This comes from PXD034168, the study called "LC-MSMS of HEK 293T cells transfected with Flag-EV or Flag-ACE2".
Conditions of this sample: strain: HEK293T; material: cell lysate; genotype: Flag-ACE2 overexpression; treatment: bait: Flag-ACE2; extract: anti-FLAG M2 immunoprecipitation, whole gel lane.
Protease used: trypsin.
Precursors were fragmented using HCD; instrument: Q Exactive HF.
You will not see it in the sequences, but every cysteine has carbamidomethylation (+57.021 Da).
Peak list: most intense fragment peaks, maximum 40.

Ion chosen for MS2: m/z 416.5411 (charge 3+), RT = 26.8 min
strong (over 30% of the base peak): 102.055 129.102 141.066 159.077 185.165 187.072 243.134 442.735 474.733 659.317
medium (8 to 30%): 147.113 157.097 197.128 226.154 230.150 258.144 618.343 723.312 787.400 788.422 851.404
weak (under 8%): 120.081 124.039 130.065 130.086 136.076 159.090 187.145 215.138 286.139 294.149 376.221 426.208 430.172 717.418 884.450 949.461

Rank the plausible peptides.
{"GEIPKDQWM[Oxidation]K": "very high, 99%"}

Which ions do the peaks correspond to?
{"y(1)-H2O": 129.10, "b(2)": 187.07, "y(7)++": 474.73, "a(2)": 159.08, "y(7)-CH4SO++": 442.74, "Imm-E": 102.06, "y(5)-CH4SO": 659.32, "y(5)": 723.31, "y(6)": 851.40, "y(1)": 147.11, "y(2)-CH4SO": 230.15, "Imm-W": 159.09, "y(1)-NH3": 130.09, "y(6)++": 426.21, "y(2)": 294.15, "internal DQW": 430.17}

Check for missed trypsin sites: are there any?
1, after K5.

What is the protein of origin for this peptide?
Angiotensin-converting enzyme 2 (ACE2, Q9BYF1), residues 466 to 475.

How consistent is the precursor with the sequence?
theoretical_mz=416.5411; error=-0.1 ppm.